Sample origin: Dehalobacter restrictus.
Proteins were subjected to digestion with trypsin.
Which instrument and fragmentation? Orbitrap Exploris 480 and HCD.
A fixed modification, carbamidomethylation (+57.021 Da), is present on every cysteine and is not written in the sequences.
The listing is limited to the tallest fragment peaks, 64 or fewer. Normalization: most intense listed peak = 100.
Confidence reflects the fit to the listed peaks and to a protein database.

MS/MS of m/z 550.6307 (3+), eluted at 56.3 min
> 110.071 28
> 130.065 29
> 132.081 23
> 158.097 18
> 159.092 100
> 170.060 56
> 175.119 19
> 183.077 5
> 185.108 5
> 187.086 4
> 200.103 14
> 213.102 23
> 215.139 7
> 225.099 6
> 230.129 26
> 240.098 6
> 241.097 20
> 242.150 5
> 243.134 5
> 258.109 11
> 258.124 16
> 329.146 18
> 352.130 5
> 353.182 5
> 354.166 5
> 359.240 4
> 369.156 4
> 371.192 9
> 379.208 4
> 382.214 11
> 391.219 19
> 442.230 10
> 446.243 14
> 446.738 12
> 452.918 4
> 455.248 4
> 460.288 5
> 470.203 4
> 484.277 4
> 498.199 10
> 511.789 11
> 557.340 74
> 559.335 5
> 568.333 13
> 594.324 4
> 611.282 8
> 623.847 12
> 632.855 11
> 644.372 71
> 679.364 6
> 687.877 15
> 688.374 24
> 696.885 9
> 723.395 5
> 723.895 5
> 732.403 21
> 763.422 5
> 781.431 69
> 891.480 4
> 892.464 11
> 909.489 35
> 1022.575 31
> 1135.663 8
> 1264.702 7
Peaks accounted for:
- immonium H, 110.071
- immonium W, 159.092
- y1, 175.119
- internal-AQ, 200.103
- internal-EI-CO, 215.139
- internal-HS, 225.099
- a2, 230.129
- internal-QE-H2O, 240.098
- internal-LQ, 242.150
- internal-EI, 243.134
- internal-QE, 258.109
- b2, 258.124
- internal-AQE, 329.146
- internal-QEI-H2O, 353.182
- y3, 359.240
- b3-NH3, 369.156
- internal-QEI, 371.192
- internal-LQH, 379.208
- y7-H2O++, 382.214
- y7++, 391.219
- internal-AQEI, 442.230
- y8-H2O++, 446.243
- y8-NH3++, 446.738
- y8++, 455.248
- y4, 460.288
- internal-QEIL, 484.277
- b4-NH3, 498.199
- y9++, 511.789
- y5, 557.340
- y10++, 568.333
- b5-NH3, 611.282
- y11-H2O++, 623.847
- y11++, 632.855
- y6, 644.372
- y12-H2O++, 687.877
- y12-NH3++, 688.374
- y12++, 696.885
- y13-NH3++, 723.895
- y13++, 732.403
- y7-H2O, 763.422
- y7, 781.431
- y8-H2O, 891.480
- y8-NH3, 892.464
- y8, 909.489
- y9, 1022.575
- y10, 1135.663
- y11, 1264.702
Suggested sequence: WAQEILQHSPTALR - 99%
Molecular formula: C74H116N22O21 | Theoretical neutral mass: 1648.8685 Da | Mass error: +1.0 ppm | Backbone bonds with an ion: 12 of 13 | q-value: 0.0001 | Protein: 1,4-dihydroxy-2-naphthoyl-CoA synthase (menB, A0A857DKC2) | Protein positions: 212-225 | Order not shown by the fragments: A12-L13